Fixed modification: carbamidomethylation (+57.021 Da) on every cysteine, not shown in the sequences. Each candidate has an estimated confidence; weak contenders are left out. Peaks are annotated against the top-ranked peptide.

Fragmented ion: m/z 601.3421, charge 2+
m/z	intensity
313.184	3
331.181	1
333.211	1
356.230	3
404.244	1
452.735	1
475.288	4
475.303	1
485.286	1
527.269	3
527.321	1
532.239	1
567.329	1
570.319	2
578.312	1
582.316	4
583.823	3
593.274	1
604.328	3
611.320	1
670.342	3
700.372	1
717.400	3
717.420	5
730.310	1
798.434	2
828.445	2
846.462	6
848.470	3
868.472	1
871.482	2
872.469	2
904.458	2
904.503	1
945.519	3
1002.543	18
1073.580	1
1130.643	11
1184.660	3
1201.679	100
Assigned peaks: 333.211 is y3 +VSK, 404.244 is y4 +A, 475.288 is y5 +A, 604.328 is y6 +E, 717.420 is y7 +L, 846.462 is y8 +E, 945.519 is y9 +V, 1002.543 is y10 +G, 1130.643 is y11 +K, 356.230 is b4, 798.434 is b8, 828.445 is y8-H2O, 1201.679 is p
Candidate peptides:
* AKGVELEAAVSK | 0.99
Modifications: none
Calculated mass: 1200.6714 Da
Error: -1.5 ppm
Bonds covered: 9 of 11
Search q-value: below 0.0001
Source protein: TonB-dependent receptor (CCNA_03248, A0A0H3CB68)
Stretches of unproven order: V10-K12

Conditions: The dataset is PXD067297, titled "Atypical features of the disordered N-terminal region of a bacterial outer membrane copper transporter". The sample is from Caulobacter vibrioides NA1000. Sample conditions: strain: NA1000; medium: PYE. Enzyme: trypsin. Spectrometer: timsTOF Pro.